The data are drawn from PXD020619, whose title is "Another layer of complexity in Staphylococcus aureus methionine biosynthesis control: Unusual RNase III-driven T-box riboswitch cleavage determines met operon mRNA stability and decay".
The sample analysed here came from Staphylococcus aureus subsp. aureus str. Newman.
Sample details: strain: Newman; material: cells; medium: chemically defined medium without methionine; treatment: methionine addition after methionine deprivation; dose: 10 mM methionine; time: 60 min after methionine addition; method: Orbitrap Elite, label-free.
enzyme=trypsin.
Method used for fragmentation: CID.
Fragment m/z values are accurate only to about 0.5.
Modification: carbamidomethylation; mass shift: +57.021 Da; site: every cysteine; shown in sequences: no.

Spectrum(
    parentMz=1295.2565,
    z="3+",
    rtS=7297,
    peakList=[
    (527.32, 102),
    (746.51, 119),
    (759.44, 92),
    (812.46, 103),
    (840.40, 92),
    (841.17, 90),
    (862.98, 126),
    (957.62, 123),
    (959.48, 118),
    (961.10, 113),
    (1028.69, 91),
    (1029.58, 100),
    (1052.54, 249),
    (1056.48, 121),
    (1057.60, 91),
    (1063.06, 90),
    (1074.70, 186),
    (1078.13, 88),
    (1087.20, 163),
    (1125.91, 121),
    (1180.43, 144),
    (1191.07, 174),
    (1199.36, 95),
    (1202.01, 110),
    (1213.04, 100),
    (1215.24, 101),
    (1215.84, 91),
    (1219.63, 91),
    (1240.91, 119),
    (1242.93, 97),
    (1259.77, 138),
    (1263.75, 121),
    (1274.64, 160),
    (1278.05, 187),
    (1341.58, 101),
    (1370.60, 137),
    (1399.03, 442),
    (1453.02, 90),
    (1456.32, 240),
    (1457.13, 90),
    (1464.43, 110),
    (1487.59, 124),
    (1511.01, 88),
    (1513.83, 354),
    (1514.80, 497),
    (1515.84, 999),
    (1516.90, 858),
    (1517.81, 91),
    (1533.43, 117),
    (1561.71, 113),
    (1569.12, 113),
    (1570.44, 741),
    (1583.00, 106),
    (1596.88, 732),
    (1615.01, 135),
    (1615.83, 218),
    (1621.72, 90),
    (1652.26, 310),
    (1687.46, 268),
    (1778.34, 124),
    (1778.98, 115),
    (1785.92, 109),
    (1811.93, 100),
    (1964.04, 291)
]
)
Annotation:
mz,ion
1240.91,y10
1596.88,y14
862.98,y15^2
1199.36,y20^2
1341.58,y23^2
1399.03,y25^2
1456.32,y26^2
1513.83,y27^2
1570.44,y28^2
1652.26,y29^2
1687.46,y30^2
1259.77,b12
1487.59,b14
840.40,b7-18
1125.91,y19^2 or y9
1370.60,b13-18 or y24^2
Peptide: VYTM(ox)AYIDDGGGEVFFNYTKPGSDDLNYYTNIPK (probable, 90%)
Modified residues: oxidation on M4 | Monoisotopic mass: 3882.7611 Da | Precursor error: -3.5 ppm | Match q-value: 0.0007 | Protein: Uncharacterized protein (NWMN_0229, A0A0H3K5X4) | Location: 29-62 | Precursor neutral mass: 3882.748 Da